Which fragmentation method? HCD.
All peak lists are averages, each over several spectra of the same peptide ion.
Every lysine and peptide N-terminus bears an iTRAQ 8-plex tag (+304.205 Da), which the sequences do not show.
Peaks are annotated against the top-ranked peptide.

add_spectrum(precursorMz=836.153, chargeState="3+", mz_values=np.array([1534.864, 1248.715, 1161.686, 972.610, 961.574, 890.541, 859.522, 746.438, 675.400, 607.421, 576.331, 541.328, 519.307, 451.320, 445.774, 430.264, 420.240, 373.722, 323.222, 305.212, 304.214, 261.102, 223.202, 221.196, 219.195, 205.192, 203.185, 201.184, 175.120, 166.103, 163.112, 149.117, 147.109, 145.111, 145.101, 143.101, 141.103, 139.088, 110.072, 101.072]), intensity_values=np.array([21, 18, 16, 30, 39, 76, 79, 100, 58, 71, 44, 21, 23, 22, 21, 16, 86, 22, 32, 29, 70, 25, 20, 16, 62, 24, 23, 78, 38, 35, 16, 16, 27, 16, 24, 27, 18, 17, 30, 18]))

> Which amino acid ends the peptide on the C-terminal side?
The residue is arginine (R).

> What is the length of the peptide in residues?
Number of residues: 19.

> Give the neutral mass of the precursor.
The neutral mass is 2505.437 Da, from (m/z − 1.00728) × 3.

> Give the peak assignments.
175.120 y1; 607.421 y2; 304.214 y2++; 890.541 y5; 445.774 y5++; 961.574 y6; 1161.686 y8; 1248.715 y9; 1534.864 y12; 420.240 b1; 519.307 b2; 576.331 b3; 675.400 b4; 746.438 b5; 859.522 b6; 972.610 b7; 101.072 Q immonium; 305.212 intact tag

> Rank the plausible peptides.
DVGVAIIGQTSSLAPADKR - high, 99%

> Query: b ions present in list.
b1, b2, b3, b4, b5, b6 and b7.